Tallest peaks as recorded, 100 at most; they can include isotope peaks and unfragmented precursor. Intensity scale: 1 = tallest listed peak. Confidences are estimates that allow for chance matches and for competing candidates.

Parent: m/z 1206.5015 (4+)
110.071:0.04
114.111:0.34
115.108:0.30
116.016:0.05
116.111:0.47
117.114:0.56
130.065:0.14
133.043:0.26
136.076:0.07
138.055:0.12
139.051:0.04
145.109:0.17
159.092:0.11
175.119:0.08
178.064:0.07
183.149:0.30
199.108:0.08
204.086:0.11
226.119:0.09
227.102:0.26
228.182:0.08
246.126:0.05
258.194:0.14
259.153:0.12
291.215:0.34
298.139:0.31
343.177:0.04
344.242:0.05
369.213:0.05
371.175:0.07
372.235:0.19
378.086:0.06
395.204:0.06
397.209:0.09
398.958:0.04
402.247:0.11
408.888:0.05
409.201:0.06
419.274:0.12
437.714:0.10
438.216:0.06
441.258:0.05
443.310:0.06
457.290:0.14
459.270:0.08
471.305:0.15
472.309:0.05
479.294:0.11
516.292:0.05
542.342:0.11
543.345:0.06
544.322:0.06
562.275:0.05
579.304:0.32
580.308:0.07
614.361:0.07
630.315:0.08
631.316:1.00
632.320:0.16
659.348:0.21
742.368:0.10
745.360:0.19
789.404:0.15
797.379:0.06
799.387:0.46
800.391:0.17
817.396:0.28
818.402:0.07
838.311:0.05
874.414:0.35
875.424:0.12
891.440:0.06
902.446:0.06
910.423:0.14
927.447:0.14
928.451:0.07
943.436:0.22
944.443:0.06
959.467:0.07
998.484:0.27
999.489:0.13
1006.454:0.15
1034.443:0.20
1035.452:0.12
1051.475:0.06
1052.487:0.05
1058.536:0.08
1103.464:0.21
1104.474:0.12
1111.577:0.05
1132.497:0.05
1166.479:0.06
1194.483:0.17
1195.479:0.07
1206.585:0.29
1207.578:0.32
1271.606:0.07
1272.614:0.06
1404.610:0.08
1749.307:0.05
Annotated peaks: y1 291.215; y2 419.274; y3 579.304; y4 742.368; y5 799.387; y6 927.447; y7 998.484; y8 1111.577; y9 1271.606; b1 258.194; b2 372.235; b3 459.270; b4 516.292; b5 631.316; b6 817.396; b7 874.414; b8 1034.443; b9 1194.483; b11 1404.610; y2-NH3 402.247; y3-NH3 562.275; y6-NH3 910.423; b3-H2O 441.258; a2 344.242; a6 789.404; a8 1006.454; a9 1166.479; int. PE-CO 199.108; int. PQ 226.119; int. PE 227.102; int. PEA 298.139; int. C[Carbamidomethyl]PI 371.175; int. PEAV 397.209; immonium H 110.071; immonium C(cam) 133.043; immonium Y 136.076; immonium W 159.092; intact tag 145.109; tag reporter 114.111; tag reporter 115.108; tag reporter 116.111; tag reporter 117.114; y3 M+1 580.308; b5 M+1 632.320; y5 M+1 800.391; b6 M+1 818.402; b7 M+1 875.424; y6 M+1 928.451; y7 M+1 999.489; b8 M+1 1035.452; b9 M+1 1195.479; y9 M+1 1272.614
Best candidate: [iTRAQ4plex]-LNSGDWGC[Carbamidomethyl]C[Carbamidomethyl]PIPEAVC[Carbamidomethyl]C[Carbamidomethyl]SDNQHC[Carbamidomethyl]C[Carbamidomethyl]PQGFTC[Carbamidomethyl]LAQGYC[Carbamidomethyl]QK[iTRAQ4plex]
Chance of being right: 99%
Mods: an iTRAQ 4-plex tag on the N-terminus, carbamidomethylation on C8, carbamidomethylation on C9, carbamidomethylation on C16, carbamidomethylation on C17, carbamidomethylation on C23, carbamidomethylation on C24, carbamidomethylation on C30, carbamidomethylation on C36 and an iTRAQ 4-plex tag on K38
Molecular formula: C192[13C]6H300N58[15N]2O65S8
Calculated monoisotopic mass: 4821.9922 Da
Mass error: -3.2 ppm
Source protein: Progranulin (Grn, P28798)
Protein positions: 379-416
Organism: Mus musculus
Precursor neutral mass: 4821.977 Da
Order not fixed by the main ion series: P10-I11, P12-T29

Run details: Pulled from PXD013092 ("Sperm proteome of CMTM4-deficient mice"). This sample is of Mus musculus origin. The digesting enzyme was trypsin. For these measurements the instrument was Q Exactive.